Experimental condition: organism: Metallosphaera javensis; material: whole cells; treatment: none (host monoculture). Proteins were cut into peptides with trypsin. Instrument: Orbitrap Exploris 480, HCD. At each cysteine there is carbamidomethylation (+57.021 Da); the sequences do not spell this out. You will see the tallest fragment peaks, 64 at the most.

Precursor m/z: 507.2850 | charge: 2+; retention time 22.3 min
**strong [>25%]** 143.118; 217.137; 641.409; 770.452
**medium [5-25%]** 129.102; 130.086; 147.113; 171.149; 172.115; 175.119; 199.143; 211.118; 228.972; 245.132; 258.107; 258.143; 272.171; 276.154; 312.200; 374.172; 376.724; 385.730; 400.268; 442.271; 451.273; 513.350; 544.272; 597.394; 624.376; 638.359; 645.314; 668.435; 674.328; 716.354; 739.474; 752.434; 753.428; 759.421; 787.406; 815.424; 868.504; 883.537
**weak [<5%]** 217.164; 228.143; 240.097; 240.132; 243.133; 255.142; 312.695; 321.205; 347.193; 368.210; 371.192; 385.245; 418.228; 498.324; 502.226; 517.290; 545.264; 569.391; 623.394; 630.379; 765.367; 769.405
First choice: VVVATPGNEK, 99%
Modifications: none
Molecular formula: C44H76N12O15
Precursor mass error: +0.1 ppm
Intensity explained: 18%
Precursor neutral mass: 1012.555 Da
Residues the ladder does not order: P6-G7
Fragment matches:
y1: 147.113
y2: 276.154
y5: 544.272
y6: 645.314
y7: 716.354
y8: 815.424
b2: 199.143
b7: 624.376
y1-H2O: 129.102
y1-NH3: 130.086
y2-H2O: 258.143
a2: 171.149